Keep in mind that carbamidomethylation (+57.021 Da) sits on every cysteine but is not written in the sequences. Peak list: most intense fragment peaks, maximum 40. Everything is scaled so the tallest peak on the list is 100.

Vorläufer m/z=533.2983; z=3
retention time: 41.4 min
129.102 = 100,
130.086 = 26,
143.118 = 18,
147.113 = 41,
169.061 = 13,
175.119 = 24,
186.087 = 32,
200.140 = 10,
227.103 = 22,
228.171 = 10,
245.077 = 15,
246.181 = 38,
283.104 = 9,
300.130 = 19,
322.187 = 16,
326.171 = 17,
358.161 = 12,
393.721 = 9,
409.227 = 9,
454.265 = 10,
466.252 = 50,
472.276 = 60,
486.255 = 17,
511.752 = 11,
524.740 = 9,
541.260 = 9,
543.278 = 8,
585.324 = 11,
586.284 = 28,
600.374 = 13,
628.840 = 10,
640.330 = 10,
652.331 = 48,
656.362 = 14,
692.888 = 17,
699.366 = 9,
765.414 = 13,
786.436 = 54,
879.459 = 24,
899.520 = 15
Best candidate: [Carbamyl]-AVKDELLGEKPEVK
Probability correct: 99%
Other contenders: nothing close
Monoisotopic mass: 1596.8723 Da | Cleavages seen: 9 of 13 | Protein: Nuclear factor 1 C-type (NFIC, P08651) | Precursor neutral mass: 1596.873 Da | Stretches of unproven order: A1-V2, D4-E5, G8-E9, P11-E12
Peak assignments: 147.113: y1, 246.181: y2, 472.276: y4, 600.374: y5, 786.436: y7, 393.721: y7(2+), 899.520: y8, 628.840: y11(2+), 692.888: y12(2+), 586.284: b5, 699.366: b6, 129.102: y1-H2O, 130.086: y1-NH3, 228.171: y2-H2O, 454.265: y4-H2O, 326.171: PEV internal, 358.161: DEL internal, 486.255: KDEL internal

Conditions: Sample source (organism): Homo sapiens. Sample details: clinical group: histologically normal; time: adult; material: CD4+ T cells; extract: basic reversed-phase peptide fractionation; method: basic reversed-phase fractionation, LTQ Orbitrap Elite; fraction: 20. The peptides come from proteins digested with trypsin. The peptide ions were fragmented by HCD.